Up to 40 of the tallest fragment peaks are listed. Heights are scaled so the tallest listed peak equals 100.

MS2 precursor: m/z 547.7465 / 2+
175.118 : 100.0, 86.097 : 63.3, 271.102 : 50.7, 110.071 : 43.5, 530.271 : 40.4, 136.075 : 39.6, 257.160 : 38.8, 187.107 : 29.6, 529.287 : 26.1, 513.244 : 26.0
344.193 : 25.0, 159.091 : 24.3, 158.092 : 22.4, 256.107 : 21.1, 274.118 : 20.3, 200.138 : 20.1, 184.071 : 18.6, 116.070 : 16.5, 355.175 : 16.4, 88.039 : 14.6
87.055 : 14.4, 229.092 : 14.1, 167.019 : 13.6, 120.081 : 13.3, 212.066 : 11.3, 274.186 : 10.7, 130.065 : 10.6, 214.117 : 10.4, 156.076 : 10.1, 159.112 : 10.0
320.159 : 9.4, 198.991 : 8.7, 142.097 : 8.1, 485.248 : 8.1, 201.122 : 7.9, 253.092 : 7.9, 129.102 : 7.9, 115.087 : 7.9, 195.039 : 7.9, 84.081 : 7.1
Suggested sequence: unassigned
Neutral mass: 1093.478 Da

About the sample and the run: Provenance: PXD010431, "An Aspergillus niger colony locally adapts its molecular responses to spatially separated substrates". Organism of origin: Aspergillus niger. Recorded for this sample: extract: tryptic peptides. Proteins were proteolysed with trypsin. Recorded on Q Exactive.